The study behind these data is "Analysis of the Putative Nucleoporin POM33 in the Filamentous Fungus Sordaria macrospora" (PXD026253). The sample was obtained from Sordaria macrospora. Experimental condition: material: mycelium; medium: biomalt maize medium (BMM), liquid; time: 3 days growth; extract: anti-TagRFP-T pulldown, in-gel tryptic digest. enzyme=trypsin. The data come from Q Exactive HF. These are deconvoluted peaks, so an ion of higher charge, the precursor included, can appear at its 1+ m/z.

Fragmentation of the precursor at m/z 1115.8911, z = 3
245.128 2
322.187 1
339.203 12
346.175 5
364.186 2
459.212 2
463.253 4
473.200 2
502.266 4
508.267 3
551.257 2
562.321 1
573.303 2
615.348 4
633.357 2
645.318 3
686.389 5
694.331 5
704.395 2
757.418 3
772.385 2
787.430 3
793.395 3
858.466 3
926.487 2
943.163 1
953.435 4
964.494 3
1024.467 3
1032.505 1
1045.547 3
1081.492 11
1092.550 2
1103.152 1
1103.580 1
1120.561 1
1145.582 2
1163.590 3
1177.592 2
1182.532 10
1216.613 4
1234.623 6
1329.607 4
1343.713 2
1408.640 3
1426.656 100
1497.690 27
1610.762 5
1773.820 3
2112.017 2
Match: YSIVVAATASEAAPLQYLAPFTGAC(cam)VGEWFR
Assignment confidence: high
PTMs: carbamidomethylation on C25
Formula: C155H229N37O44S
Precursor error: -0.8 ppm
Matched intensity: 89%
Bonds covered: 21 of 30
Source protein: ATP synthase subunit alpha (SMACR_05959, A0A8S8ZW40)
Protein positions: 269-299
Taxon: Sordaria macrospora
Precursor neutral mass: 3344.651 Da
Order not fixed by the main ion series: Y1-I3, T8-E11, P14-Q16, G27-E28, F30-R31
Ion assignments: 1426.656 [y12] | 1497.690 [y13] | 339.203 [int PLQ] | 1081.492 [y9] | 1182.532 [y10] | 1234.623 [b13] | 686.389 [b7-H2O] | 694.331 [y5] | 1610.762 [y14] | 346.175 [b3-H2O] | 615.348 [b6-H2O] | 1329.607 [y11] | 502.266 [int PLQY] | 1216.613 [b13-H2O] | 953.435 [y7] | 463.253 [b4] | 858.466 [b9-H2O] | 787.430 [b8-H2O] | 1163.590 [b12] | 508.267 [y3] | 1408.640 [y12-H2O] | 1773.820 [y15] | 793.395 [y6] | 1024.467 [y8] | 245.128 [int PF] | 1092.550 [b11] | 633.357 [b6] | 364.186 [b3] | 704.395 [b7] | 1145.582 [b12-H2O] | 2112.017 [y18] | 322.187 [y2] | 562.321 [b5]